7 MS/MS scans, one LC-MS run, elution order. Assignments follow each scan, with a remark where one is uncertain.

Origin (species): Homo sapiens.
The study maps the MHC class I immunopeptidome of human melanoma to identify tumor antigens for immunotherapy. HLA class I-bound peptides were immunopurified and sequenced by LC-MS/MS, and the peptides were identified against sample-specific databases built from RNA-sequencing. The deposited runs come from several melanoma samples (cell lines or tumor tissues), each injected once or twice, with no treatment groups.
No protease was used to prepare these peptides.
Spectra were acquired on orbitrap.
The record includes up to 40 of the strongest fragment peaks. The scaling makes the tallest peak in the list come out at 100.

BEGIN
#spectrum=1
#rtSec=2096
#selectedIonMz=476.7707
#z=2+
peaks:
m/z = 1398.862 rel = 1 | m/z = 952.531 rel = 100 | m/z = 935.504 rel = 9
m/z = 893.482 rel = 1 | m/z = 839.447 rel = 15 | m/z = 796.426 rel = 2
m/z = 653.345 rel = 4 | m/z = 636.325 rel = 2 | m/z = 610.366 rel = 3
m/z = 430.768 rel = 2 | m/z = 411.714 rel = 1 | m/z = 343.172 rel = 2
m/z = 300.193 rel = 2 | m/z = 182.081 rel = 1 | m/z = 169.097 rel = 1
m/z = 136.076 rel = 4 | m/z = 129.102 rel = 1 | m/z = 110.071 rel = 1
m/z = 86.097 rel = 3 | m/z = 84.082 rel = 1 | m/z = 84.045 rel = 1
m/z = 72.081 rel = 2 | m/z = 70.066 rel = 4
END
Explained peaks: y3 +PAL = 300.193; y6 +PGR = 610.366; y8 +GE = 796.426; b3 +RGE = 343.172; b6 +PGR = 653.345; b6-NH3 = 636.325; precursor = 952.531; Imm-P = 70.066; Imm-E-H2O = 84.045; Imm-L/I = 86.097
Candidates:
#1 RGEPGRPAL, probability 0.80
#2 something else, probability 0.20
Observed mass: 951.527 Da

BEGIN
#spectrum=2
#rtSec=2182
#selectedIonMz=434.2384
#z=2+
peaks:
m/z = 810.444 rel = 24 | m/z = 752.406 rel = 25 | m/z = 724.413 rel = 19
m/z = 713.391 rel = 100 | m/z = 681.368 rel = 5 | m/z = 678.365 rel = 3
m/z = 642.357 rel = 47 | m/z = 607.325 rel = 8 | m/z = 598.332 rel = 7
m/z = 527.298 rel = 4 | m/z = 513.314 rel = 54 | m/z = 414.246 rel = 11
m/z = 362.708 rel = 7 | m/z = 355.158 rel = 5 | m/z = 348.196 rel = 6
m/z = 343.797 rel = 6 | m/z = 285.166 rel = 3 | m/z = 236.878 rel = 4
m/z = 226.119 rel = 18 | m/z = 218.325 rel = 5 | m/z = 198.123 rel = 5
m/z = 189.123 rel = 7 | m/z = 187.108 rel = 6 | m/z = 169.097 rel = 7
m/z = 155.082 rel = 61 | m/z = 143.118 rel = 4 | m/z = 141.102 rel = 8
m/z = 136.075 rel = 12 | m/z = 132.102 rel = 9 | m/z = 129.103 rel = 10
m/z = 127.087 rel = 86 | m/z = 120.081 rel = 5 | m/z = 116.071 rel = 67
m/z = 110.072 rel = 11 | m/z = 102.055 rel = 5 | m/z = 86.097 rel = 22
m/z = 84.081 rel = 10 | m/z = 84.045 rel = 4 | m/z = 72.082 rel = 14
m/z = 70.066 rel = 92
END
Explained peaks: y1 +P = 116.071; y2 +A = 187.108; y6 = 642.357; y7 +A = 713.391; y8 +P = 810.444; b2 +GP = 155.082; b3 +A = 226.119; b7 = 681.368; b8 +A = 752.406; y2-H2O = 169.097; y7-H2O++ = 348.196; a2 = 127.087; a3 = 198.123; a8 = 724.413; Imm-P = 70.066; Imm-V = 72.082; Imm-E-H2O = 84.045; Imm-E = 102.055
Candidates:
#1 GPAAREVAP, probability 0.85
#2 something else, probability 0.15
Observed mass: 866.462 Da

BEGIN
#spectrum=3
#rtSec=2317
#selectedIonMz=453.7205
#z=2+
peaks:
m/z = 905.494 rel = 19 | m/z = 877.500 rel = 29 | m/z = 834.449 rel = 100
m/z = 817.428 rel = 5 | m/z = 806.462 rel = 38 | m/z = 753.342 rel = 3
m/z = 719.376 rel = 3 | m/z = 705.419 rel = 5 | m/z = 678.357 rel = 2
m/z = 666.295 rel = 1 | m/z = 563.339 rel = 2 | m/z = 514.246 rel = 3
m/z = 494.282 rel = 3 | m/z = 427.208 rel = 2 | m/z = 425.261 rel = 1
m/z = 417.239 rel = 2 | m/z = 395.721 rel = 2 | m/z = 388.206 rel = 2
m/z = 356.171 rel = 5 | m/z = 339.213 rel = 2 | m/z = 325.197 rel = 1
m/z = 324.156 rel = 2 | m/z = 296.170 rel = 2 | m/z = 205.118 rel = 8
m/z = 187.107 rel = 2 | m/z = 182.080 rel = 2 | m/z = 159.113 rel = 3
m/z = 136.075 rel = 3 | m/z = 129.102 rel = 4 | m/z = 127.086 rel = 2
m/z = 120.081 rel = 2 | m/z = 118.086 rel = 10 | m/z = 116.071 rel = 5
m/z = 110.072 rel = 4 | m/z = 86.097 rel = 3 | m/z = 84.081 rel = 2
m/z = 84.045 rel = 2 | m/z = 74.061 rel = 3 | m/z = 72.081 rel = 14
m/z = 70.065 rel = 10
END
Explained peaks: y1 +V = 118.086; y2 +S = 205.118; b3 +AFH = 356.171; b4 +A = 427.208; b5 +S = 514.246; y2-H2O = 187.107; Imm-V = 72.081; Imm-T = 74.061; Imm-H = 110.072; Imm-F = 120.081
Candidates:
#1 AFHASSTSV, probability 0.90
Observed mass: 905.426 Da

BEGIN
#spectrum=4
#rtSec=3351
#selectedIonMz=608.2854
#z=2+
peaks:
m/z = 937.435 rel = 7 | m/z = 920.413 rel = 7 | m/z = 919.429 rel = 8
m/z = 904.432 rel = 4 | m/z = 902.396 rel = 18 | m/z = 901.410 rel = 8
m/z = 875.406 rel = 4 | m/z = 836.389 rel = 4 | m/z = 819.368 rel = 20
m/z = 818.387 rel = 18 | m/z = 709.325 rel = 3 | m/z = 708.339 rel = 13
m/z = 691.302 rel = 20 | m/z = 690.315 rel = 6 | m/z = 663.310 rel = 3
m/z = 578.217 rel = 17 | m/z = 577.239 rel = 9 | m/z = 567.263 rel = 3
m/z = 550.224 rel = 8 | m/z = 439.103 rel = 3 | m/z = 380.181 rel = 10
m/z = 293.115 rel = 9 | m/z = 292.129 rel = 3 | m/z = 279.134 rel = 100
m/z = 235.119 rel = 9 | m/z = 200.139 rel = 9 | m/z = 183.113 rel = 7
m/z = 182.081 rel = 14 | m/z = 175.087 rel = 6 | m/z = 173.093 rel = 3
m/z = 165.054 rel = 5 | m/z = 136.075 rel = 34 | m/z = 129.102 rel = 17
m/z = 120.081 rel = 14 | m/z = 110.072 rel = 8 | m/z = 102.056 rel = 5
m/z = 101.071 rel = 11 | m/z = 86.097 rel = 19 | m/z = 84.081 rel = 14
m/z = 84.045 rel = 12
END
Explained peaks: y1 +Y = 182.081; y2 +P = 279.134; y3 +T = 380.181; b7 = 836.389; b8 +T = 937.435; b5-H2O = 577.239; b5-NH3 = 578.217; b6-H2O = 690.315; b6-NH3 = 691.302; b7-NH3 = 819.368; b8-H2O = 919.429; b8-NH3 = 920.413; a1 = 101.071; a2 = 200.139; Imm-Q-NH3 = 84.045; Imm-L/I = 86.097; Imm-H = 110.072; Imm-Y = 136.075
Candidates:
#1 QVDDHLQTPY, probability 0.90
Observed mass: 1214.556 Da

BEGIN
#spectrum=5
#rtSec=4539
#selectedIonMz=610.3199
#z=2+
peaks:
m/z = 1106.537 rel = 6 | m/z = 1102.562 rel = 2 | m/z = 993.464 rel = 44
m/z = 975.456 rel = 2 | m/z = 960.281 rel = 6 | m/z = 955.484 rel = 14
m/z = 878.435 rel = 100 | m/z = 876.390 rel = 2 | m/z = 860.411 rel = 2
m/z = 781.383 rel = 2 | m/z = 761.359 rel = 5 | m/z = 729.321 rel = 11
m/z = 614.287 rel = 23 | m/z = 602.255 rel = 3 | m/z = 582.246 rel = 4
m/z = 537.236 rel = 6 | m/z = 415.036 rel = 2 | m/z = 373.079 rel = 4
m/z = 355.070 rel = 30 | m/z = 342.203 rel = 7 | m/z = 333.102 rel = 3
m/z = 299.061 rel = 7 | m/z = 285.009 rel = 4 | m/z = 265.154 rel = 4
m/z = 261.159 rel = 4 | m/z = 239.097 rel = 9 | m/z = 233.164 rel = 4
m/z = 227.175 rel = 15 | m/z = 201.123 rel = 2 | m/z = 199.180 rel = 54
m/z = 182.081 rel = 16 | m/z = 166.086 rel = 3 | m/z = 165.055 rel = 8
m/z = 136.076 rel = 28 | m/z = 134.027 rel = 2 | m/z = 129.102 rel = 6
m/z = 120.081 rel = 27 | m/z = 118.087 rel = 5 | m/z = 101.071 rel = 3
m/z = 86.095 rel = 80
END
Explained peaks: y1 +V = 118.087; y2 +F = 265.154; y7 = 781.383; y8 +P = 878.435; y9 +D = 993.464; y10 +L = 1106.537; b2 +LL = 227.175; b3 +D = 342.203; b9 = 955.484; b10 +F = 1102.562; y9-H2O = 975.456; a2 = 199.180; PSRGTD internal = 614.287; Imm-L/I = 86.095; Imm-F = 120.081
Candidates:
#1 LLDPSRGTDFV, probability 0.85
#2 LLDPSQRDLY, probability 0.15
Another sequence also explains some of the peaks.
Observed mass: 1218.625 Da

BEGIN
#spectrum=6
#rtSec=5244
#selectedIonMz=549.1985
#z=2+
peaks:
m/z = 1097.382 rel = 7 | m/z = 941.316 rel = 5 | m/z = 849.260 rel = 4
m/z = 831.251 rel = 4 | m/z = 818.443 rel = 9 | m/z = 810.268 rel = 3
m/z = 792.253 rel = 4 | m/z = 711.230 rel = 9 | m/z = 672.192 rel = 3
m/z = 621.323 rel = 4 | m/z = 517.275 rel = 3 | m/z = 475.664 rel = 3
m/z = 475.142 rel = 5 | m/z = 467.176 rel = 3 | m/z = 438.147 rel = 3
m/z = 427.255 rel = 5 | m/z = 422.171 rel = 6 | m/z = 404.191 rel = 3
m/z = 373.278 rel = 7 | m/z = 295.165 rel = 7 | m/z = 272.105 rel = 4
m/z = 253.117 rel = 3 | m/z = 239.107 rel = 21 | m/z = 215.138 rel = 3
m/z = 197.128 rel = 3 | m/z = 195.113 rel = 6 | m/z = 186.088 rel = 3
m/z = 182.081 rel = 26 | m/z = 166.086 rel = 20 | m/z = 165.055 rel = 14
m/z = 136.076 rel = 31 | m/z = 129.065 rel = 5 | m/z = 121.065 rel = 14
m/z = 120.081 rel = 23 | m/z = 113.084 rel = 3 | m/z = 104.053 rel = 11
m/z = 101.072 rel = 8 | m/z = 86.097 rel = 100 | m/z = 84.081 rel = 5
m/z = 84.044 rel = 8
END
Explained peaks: -
Candidates: unassigned
Observed mass: 1096.382 Da

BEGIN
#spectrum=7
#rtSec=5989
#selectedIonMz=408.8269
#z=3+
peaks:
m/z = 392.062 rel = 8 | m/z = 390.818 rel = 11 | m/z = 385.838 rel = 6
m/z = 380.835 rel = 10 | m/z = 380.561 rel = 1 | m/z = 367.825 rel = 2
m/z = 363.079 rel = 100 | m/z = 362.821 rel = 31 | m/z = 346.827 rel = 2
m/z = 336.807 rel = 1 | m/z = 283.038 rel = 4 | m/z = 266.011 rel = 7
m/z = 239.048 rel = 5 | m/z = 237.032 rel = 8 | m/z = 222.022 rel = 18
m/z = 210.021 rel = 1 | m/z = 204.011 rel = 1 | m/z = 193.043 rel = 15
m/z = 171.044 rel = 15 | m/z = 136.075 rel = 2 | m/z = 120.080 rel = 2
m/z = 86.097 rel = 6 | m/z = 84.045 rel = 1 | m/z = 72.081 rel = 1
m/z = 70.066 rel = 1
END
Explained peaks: -
Candidates: unknown
Observed mass: 1223.459 Da